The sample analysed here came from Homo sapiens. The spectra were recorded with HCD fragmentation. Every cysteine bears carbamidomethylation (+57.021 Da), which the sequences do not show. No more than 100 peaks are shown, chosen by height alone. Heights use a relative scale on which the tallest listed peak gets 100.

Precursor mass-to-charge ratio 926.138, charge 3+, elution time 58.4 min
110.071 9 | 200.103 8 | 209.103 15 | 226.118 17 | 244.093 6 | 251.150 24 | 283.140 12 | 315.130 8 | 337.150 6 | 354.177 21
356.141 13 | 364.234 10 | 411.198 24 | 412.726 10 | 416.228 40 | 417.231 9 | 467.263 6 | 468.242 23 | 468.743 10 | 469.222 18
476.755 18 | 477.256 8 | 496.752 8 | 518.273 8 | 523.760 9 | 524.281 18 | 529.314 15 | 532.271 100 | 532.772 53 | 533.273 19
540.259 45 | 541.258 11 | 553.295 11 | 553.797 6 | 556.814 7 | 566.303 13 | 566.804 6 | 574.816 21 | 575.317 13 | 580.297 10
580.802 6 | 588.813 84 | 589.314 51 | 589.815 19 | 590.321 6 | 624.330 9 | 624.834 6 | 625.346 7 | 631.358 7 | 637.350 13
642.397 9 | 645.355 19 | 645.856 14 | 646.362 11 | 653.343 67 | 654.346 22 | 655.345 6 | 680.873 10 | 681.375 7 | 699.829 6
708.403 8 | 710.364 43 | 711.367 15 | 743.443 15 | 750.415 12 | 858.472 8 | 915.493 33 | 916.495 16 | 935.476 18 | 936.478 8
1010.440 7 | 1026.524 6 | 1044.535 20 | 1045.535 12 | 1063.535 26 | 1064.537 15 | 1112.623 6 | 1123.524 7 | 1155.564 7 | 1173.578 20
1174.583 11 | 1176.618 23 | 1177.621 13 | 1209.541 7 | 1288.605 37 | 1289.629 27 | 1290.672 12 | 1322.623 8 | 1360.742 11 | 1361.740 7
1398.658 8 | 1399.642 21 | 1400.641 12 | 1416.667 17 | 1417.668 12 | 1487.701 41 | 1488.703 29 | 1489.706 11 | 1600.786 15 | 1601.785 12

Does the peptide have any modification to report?
Yes. Modification(s): oxidation on M3.

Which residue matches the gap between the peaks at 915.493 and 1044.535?
Gap: 129.042 | Match: glutamate (E) | Residue mass: 129.043

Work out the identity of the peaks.
416.228 = y3; 529.314 = y4; 642.397 = y5; 743.443 = y6; 858.472 = y7; 915.493 = y8; 1044.535 = y9; 1173.578 = y10; 1288.605 = y11; 1416.667 = y12; 1487.701 = y13; 1600.786 = y14; 209.103 = b2; 356.141 = b3; 469.222 = b4; 540.259 = b5; 653.343 = b6; 710.364 = b7; 935.476 = b9; 468.242 = b9++; 1063.535 = b10; 532.271 = b10++; 1176.618 = b11; 588.813 = b11++; 645.355 = b12++; 1360.742 = b13; 680.873 = b13++; 1026.524 = y9-H2O; 1155.564 = y10-H2O; 1398.658 = y12-H2O; 1399.642 = y12-NH3; 699.829 = y12-H2O++; 646.362 = b7-CH4SO; 523.760 = b10-NH3++; 1112.623 = b11-CH4SO; 580.297 = b11-NH3++; 625.346 = a6; 200.103 = internal AQ; 226.118 = internal PQ; 244.093 = internal QD; 251.150 = internal LH; 283.140 = internal GPQ; 315.130 = internal AQD; 354.177 = internal PQQ; 364.234 = internal LLH; 411.198 = internal GPQQ; 467.263 = internal PQQL; 110.071 = immonium H; 417.231 = y3 13C; 468.743 = b9++ 13C; 532.772 = b10++ 13C; 533.273 = b10++ 13C2; 541.258 = b5 13C; 580.802 = b11-NH3++ 13C; 589.314 = b11++ 13C; 589.815 = b11++ 13C2; 590.321 = b11++ 13C3; 645.856 = b12++ 13C; 654.346 = b6 13C; 655.345 = b6 13C2; 681.375 = b13++ 13C; 711.367 = b7 13C; 916.495 = y8 13C; 936.478 = b9 13C; 1045.535 = y9 13C; 1064.537 = b10 13C; 1174.583 = y10 13C; 1177.621 = b11 13C; 1361.740 = b13 13C; 1400.641 = y12-NH3 13C; 1417.668 = y12 13C; 1488.703 = y13 13C; 1489.706 = y13 13C2; 1601.785 = y14 13C

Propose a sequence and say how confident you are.
AHM(ox)LALGPQQLLAQDEEGDTLLHLF - 99%

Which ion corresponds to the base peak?
m/z 532.271 = b10++; the first 10 residues (AHMLALGPQQ), charge 2+.

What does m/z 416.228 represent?
mz=416.228; ion=y3; description=the last 3 residues (HLF), charge 1+

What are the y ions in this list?
y3, y4, y5, y6, y7, y8, y9, y10, y11, y12, y13 and y14.

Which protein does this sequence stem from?
NF-kappa-B inhibitor delta (NFKBID, Q8NI38), residues 32 to 56.